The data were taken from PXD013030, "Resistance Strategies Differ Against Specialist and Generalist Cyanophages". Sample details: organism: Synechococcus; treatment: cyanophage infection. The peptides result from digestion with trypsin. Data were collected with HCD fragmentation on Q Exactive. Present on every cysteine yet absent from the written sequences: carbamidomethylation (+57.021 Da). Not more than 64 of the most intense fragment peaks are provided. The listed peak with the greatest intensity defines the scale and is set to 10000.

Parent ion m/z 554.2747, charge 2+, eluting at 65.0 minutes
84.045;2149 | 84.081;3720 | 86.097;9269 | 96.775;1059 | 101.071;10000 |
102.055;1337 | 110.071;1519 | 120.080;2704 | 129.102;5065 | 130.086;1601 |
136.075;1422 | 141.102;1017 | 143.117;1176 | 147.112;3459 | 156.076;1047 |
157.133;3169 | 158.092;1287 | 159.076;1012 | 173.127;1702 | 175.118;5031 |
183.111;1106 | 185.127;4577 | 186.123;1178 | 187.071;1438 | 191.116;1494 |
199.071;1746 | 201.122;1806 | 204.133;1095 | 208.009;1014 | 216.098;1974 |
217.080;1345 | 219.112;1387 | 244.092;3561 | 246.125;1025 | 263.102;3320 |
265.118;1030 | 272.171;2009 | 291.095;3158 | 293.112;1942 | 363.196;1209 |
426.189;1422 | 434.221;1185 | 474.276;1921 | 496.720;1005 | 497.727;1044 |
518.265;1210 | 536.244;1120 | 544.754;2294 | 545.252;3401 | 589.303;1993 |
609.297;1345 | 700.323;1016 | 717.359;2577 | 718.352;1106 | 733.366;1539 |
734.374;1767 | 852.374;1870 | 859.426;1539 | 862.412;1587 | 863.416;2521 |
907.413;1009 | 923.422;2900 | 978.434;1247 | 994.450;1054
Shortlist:
1) LAADQM[+15.9949]VTSR, probability 0.99
PTMs: oxidation on M6
Formula: C44H78N14O17S
Precursor mass error: -3.8 ppm
Share of listed intensity explained: 34%
Neutral mass: 1106.535 Da
Peptide ends: one end was not made by the enzyme
Order not shown by the fragments: D4-Q5, M6-V7, T8-S9
Fragment matches:
y1 175.118
y3 363.196
y5 609.297
y7 852.374
y8 923.422
y9 994.450
y9²⁺ 497.727
b2 185.127
y1-NH3 158.092
y8-CH4SO 859.426
a2 157.133
imm(Q-NH3) 84.045
imm(L/I) 86.097
imm(Q) 101.071